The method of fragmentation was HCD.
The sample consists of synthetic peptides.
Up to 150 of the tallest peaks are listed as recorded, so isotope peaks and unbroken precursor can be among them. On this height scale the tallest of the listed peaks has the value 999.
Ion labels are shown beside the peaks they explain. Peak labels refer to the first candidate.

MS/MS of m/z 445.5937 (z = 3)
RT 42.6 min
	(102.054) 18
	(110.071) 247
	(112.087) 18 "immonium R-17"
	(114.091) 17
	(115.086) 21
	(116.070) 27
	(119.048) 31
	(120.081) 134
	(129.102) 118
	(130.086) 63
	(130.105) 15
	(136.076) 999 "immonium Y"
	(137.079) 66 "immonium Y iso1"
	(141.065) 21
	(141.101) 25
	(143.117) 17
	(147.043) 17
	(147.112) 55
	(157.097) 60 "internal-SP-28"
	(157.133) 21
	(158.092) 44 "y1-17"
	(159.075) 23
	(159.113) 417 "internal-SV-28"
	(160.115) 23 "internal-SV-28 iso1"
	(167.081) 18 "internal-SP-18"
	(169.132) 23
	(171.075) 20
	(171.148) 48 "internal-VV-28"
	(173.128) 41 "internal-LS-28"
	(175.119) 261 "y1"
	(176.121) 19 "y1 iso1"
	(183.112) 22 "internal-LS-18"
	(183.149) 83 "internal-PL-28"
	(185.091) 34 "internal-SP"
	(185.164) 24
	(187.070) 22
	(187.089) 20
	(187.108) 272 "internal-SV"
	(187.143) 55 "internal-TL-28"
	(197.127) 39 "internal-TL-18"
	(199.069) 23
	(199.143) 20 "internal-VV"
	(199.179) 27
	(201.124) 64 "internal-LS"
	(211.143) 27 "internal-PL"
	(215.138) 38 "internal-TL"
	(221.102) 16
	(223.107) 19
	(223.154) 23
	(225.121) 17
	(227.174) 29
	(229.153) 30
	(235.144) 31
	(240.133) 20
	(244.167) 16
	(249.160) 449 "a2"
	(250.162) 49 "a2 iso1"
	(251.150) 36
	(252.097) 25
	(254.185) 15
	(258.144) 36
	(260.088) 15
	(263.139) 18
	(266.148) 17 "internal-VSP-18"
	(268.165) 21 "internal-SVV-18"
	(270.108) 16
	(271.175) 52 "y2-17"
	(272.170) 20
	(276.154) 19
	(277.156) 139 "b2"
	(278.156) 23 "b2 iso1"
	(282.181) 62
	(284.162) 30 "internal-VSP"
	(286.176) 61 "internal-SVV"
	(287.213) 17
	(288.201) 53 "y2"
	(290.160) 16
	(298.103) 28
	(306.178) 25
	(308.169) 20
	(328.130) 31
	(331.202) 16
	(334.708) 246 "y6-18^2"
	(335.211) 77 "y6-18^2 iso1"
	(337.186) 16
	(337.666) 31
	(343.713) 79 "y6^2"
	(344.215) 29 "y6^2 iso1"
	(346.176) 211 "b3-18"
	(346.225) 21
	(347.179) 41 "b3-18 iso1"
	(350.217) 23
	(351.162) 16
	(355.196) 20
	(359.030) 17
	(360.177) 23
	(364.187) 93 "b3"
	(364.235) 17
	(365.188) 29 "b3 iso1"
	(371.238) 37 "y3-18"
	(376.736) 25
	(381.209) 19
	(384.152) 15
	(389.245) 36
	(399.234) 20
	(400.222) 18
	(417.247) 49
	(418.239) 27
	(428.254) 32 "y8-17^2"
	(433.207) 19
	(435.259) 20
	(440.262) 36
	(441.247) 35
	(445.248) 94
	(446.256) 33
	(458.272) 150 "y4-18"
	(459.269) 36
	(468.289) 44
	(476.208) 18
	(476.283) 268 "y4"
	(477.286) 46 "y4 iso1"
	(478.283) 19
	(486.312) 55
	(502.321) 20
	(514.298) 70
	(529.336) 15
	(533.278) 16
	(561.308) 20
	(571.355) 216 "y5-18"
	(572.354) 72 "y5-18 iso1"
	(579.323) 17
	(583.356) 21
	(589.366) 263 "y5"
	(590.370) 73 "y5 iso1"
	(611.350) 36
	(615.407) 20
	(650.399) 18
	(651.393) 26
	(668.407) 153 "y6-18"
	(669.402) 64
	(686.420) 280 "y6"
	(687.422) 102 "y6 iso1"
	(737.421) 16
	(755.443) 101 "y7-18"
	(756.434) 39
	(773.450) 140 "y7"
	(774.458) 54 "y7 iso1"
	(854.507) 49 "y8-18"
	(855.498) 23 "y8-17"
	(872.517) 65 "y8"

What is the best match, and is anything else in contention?
1) YLSVVSPLSTLR | 99%

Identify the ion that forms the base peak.
The ion observed at m/z 136.076 is immonium Y. It represents the immonium ion of tyrosine.